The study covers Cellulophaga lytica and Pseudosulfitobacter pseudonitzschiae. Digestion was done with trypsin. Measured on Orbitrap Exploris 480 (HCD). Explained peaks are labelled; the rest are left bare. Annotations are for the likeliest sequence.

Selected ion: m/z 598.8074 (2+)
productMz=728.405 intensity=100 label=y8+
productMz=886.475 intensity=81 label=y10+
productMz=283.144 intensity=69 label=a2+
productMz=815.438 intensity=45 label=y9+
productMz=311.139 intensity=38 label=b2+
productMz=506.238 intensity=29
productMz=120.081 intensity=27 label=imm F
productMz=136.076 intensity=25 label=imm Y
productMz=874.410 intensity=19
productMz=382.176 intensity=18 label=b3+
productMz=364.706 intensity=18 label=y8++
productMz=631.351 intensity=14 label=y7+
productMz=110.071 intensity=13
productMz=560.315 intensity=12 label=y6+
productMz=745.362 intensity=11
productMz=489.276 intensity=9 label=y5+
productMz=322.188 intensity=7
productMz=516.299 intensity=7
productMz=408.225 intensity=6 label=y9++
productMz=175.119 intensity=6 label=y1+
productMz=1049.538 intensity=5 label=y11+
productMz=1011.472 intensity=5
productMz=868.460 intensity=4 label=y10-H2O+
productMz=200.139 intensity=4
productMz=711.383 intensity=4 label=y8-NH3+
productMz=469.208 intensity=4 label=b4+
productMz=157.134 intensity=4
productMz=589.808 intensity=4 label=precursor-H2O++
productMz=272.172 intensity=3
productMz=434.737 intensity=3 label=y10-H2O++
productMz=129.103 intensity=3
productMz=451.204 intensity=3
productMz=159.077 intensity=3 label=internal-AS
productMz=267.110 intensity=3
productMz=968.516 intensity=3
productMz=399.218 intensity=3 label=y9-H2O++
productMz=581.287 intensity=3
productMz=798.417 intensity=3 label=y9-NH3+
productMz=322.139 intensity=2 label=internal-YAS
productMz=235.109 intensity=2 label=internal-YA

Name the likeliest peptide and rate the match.
* FYASPAAGSAVR (near certain)

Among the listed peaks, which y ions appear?
y1, y5, y6, y7, y8, y9, y10 and y11.

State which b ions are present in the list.
b2, b3 and b4.

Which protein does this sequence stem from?
oxoglutarate dehydrogenase (succinyl-transferring) (Celly_1820, F0RC09, Cellulophaga lytica), residues 888 to 899.